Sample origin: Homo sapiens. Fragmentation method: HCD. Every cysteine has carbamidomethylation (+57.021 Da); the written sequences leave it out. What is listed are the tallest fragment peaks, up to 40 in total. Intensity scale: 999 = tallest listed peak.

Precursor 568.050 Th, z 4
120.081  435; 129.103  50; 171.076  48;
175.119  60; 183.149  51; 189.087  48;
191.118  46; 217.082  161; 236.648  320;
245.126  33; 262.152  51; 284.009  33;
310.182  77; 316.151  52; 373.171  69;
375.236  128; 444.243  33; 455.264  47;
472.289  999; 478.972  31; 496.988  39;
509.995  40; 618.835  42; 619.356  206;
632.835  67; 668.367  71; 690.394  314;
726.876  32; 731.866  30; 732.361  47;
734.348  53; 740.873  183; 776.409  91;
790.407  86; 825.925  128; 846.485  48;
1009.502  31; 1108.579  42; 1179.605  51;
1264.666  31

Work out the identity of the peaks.
120.081 imm(F), 175.119 y1, 189.087 a2, 217.082 b2, 236.648 y4(2+), 245.126 y2-17, 262.152 y2, 310.182 y5(2+), 316.151 b3, 373.171 b4, 375.236 y3, 444.243 internal VDTK, 455.264 y4-17, 472.289 y4, 619.356 y5, 690.394 y6, 731.866 b14-18(2+), 732.361 b14-17(2+), 740.873 b14(2+), 790.407 b15(2+), 825.925 b16(2+), 846.485 y8

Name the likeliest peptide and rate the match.
  TDVGVDTKHQTLQGVAFPISR, 0.90

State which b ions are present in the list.
b2, b3, b4, b14, b15 and b16.

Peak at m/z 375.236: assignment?
mz=375.236; ion=y3; description=the last 3 residues (ISR), charge 1+